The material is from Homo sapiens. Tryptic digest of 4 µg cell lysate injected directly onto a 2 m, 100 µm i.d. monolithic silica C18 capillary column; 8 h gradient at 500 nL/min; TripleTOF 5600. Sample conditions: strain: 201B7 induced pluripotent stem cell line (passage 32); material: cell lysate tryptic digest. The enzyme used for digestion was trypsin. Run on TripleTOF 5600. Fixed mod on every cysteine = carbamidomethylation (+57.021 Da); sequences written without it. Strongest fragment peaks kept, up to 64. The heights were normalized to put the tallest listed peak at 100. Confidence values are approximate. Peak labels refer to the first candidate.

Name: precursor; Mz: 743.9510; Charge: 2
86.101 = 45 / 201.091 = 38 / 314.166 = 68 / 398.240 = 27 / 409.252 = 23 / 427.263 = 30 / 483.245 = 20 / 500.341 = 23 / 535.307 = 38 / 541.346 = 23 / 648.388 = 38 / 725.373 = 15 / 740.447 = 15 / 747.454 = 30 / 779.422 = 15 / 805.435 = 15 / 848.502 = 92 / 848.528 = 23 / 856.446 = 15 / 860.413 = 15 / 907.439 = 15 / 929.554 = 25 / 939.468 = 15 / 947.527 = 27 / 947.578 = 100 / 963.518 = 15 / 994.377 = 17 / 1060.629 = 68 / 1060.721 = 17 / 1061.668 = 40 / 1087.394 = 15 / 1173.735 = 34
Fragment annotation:
314.17,b3
535.31,y5
648.39,y6
740.45,b7
747.45,y7
848.50,y8
929.55,y9-H2O
947.58,y9
1173.74,y11
Call: EALLLVTVLTSLSK, confident
Modifications: none
Molecular formula: C68H123N15O21
Monoisotopic mass: 1485.9018 Da
Share of listed intensity explained: 44%
Bonds covered: 6 of 13
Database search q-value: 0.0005
Taxon: Homo sapiens